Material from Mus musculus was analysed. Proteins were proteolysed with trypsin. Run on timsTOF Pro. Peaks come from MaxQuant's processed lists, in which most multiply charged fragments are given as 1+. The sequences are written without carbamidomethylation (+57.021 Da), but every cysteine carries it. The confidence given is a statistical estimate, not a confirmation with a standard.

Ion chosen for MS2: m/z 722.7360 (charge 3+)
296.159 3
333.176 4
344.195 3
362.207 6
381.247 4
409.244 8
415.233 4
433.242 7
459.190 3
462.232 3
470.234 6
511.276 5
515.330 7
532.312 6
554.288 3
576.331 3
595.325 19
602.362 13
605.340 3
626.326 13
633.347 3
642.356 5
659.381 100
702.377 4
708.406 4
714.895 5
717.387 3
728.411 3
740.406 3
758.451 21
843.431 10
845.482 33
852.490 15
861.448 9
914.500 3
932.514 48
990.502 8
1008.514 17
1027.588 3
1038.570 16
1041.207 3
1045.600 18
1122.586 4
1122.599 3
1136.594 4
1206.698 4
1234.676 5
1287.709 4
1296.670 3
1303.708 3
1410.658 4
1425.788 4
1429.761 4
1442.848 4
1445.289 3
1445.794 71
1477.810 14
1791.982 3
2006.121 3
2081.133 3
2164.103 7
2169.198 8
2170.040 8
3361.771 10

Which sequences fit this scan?
1. FLTAVQGGSFILSSVGSQLVR [high]

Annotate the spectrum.
y(6)+: 659.38
y(9)+: 932.51
y(8)+: 845.48
y(7)+: 758.45
y(10)+: 1045.60
b(10)+: 1008.51
y(5)+: 602.36
b(9)-H2O+: 843.43
b(9)+: 861.45
b(10)-H2O+: 990.50
b(4)+: 433.24
y(4)+: 515.33
b(5)+: 532.31
b(3)+: 362.21
b(12)+: 1234.68
b(6)-H2O+: 642.36
b(4)-H2O+: 415.23
b(13)-H2O+: 1303.71
b(7)+: 717.39
y(9)-H2O+: 914.50
b(3)-H2O+: 344.20
y(10)-H2O+: 1027.59

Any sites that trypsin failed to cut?
No missed sites.

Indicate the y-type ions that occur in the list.
y4, y5, y6, y7, y8, y9 and y10.